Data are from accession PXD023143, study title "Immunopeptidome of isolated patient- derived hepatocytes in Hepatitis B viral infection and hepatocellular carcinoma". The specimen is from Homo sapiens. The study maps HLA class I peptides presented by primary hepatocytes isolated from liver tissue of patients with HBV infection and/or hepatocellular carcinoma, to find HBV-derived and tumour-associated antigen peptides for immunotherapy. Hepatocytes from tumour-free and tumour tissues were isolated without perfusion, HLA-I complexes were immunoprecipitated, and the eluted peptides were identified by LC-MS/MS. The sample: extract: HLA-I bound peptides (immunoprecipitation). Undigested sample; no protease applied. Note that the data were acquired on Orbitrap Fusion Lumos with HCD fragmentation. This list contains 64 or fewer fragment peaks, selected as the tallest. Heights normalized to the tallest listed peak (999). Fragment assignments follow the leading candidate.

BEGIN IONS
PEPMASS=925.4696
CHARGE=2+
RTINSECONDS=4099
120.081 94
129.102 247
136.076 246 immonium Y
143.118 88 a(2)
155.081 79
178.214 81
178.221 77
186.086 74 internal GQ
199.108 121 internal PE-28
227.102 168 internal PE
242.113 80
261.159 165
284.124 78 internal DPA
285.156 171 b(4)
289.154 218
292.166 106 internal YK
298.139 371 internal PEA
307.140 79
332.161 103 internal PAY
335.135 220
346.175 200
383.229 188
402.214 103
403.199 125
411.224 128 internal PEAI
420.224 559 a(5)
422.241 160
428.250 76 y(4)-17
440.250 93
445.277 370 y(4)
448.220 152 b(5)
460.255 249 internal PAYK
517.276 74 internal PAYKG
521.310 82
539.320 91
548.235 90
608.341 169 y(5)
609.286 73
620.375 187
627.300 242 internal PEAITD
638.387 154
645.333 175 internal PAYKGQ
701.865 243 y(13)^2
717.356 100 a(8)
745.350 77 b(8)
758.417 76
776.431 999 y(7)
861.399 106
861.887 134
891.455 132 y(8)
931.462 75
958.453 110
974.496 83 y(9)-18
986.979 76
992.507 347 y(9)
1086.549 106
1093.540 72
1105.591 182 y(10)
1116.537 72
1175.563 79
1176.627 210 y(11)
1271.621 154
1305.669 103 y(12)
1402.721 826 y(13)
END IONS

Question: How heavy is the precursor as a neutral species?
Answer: Applying (m/z − 1.00728) × 2 yields 1848.925 Da.

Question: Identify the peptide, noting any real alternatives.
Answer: GLGGYPEAITDPAYKGQI
Est. probability: 99%

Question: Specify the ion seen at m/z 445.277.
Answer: The peak at m/z 445.277 is the ion y(4), which here means the last 4 residues (KGQI), charge 1+.

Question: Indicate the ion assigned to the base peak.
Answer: m/z 776.431, ion y(7), the last 7 residues (PAYKGQI), charge 1+.

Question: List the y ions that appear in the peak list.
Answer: y4, y5, y7, y8, y9, y10, y11, y12 and y13.